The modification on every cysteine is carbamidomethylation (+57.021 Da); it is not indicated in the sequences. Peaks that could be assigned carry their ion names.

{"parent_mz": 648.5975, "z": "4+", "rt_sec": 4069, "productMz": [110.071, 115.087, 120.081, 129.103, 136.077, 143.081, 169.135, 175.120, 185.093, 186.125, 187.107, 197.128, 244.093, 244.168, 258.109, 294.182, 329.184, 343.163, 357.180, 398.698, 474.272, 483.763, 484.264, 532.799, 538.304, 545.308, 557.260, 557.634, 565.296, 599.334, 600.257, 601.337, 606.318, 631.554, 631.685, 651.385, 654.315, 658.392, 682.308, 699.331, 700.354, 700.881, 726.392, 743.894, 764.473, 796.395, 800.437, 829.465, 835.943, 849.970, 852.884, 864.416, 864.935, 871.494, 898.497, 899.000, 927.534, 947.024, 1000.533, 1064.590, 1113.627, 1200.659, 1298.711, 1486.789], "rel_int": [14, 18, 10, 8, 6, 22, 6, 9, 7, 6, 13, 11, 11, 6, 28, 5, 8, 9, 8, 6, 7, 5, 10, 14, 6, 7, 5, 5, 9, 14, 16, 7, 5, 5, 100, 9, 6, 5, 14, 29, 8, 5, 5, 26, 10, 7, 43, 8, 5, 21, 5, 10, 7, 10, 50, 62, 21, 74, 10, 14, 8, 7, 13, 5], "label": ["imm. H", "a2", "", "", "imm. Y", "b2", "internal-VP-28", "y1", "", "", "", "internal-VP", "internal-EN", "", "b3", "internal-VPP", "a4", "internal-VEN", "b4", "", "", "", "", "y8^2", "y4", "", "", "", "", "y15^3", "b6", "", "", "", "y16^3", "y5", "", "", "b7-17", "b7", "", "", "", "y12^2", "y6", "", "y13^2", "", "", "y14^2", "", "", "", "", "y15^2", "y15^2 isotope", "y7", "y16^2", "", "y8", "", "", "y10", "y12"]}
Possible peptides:
#1 AADVENVPPVISTPHHYLISIYR, probability 0.99
Precursor error: +2.5 ppm | Cleavages seen: 16 of 22 | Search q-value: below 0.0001 | Measured neutral mass: 2590.361 Da | Order taken from the database: E5-N6, S12-T13, P14-H15, S20-Y22

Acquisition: Sample from Mus musculus. Sample details: material: primary myoblasts; genotype: floxed control (Tnf flox); time: 2 days differentiation; extract: nuclear protein fraction. Proteins were proteolysed with trypsin. Instrument and fragmentation method: Orbitrap Exploris 480, HCD.